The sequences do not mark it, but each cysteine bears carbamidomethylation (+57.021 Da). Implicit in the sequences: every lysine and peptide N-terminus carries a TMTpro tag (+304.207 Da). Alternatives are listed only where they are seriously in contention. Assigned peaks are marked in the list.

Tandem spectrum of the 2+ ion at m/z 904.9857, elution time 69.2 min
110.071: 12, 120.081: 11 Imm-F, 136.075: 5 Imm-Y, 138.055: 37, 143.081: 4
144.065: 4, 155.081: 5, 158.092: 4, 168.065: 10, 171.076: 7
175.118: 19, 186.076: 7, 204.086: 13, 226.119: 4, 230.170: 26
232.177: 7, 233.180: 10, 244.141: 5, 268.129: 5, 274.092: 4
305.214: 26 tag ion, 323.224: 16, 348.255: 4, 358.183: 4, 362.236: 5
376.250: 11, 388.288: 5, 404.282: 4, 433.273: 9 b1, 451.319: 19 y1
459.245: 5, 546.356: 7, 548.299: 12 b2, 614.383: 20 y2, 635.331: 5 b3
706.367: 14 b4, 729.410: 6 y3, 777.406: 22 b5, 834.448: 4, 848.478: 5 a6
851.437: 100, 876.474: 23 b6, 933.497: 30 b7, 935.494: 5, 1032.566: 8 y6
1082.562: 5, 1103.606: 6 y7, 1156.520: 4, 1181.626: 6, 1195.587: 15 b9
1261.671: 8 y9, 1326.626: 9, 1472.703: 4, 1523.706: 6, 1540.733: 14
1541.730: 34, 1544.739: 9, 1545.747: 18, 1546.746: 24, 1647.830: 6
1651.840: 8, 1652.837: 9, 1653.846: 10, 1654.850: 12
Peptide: QDSAAVGFDYK - firm, 99%
Bond coverage: 10 of 10
From protein: Src substrate cortactin (CTTN, Q14247)
Organism: Homo sapiens
Measured neutral mass: 1807.957 Da

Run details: Species sampled: Homo sapiens. Proteolysis: trypsin. Instrument: Orbitrap Exploris 480 (fragmentation by HCD).